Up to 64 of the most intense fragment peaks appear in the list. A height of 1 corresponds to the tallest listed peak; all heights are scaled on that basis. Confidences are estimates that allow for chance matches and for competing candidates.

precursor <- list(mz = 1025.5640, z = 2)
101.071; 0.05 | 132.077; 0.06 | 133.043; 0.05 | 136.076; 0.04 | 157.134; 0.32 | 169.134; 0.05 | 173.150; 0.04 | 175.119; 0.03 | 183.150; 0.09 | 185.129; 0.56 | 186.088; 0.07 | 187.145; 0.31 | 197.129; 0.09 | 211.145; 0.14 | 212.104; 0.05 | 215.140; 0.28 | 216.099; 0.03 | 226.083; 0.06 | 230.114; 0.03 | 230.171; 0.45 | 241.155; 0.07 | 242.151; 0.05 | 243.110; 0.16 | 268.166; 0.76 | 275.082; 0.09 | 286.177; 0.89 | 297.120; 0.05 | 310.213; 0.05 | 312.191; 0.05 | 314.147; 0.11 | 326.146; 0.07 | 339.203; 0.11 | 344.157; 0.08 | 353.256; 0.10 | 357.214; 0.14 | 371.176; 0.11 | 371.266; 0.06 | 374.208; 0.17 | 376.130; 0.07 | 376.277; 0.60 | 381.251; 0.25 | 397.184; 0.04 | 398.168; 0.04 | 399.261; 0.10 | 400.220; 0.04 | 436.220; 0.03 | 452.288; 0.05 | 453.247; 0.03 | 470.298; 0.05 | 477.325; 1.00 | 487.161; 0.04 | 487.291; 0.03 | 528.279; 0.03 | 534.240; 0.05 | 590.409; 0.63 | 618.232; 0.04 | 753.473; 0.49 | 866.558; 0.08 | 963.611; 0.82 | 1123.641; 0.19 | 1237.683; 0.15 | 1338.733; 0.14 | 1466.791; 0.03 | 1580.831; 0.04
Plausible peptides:
- AITIANQTNC[+57.0215]PLYITK[+229.1629] [firm, 99%]
PTMs: carbamidomethylation on C10 and a TMT 6/10/11-plex tag on K16; Monoisotopic mass: 2049.1132 Da; Precursor error: +0.1 ppm; Share of listed intensity explained: 90%; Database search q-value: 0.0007; Order not fixed by the main ion series: A1-I2
Peak labels:
| m/z | ion |
|---|---|
| 376.277 | y1 |
| 477.325 | y2 |
| 590.409 | y3 |
| 753.473 | y4 |
| 866.558 | y5 |
| 963.611 | y6 |
| 1123.641 | y7 |
| 1237.683 | y8 |
| 1338.733 | y9 |
| 1466.791 | y10 |
| 1580.831 | y11 |
| 185.129 | b2 |
| 286.177 | b3 |
| 399.261 | b4 |
| 470.298 | b5 |
| 268.166 | b3-H2O |
| 381.251 | b4-H2O |
| 452.288 | b5-H2O |
| 157.134 | a2 |
| 371.266 | a4 |
| 183.150 | internal-PL-CO |
| 186.088 | internal-AN |
| 187.145 | internal-IT-CO |
| 197.129 | internal-IT-H2O |
| 211.145 | internal-PL |
| 212.104 | internal-QT-H2O |
| 215.140 | internal-IT |
| 216.099 | internal-TN |
| 230.114 | internal-QT |
| 243.110 | internal-NQ |
| 275.082 | internal-NC[+57.0215] |
| 314.147 | internal-ANQ |
| 326.146 | internal-NQT-H2O |
| 344.157 | internal-NQT |
| 371.176 | internal-C[+57.0215]PL |
| 374.208 | internal-PLY |
| 376.130 | internal-TNC[+57.0215] |
| 400.220 | internal-TIAN |
| 487.291 | internal-PLYI |
| 534.240 | internal-C[+57.0215]PLY |
| 101.071 | imm Q |
| 133.043 | imm C(cam) |
| 136.076 | imm Y |
| 230.171 | whole tag |

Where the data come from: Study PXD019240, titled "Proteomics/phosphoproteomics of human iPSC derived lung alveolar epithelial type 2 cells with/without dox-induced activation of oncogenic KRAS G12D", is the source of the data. Sample origin: Homo sapiens. Experimental condition: strain: iPSC line with NKX2-1 GFP and SFTPC tdTomato reporters; material: iPSC-derived alveolar epithelial type 2 cells; genotype: doxycycline-inducible KRAS G12D in AAVS1; extract: whole proteome; tmt mix: doxycycline vs vehicle. Protease: trypsin. Mass spectrometer: Q Exactive HF-X. Peaks come from MaxQuant's processed lists, in which most multiply charged fragments are given as 1+.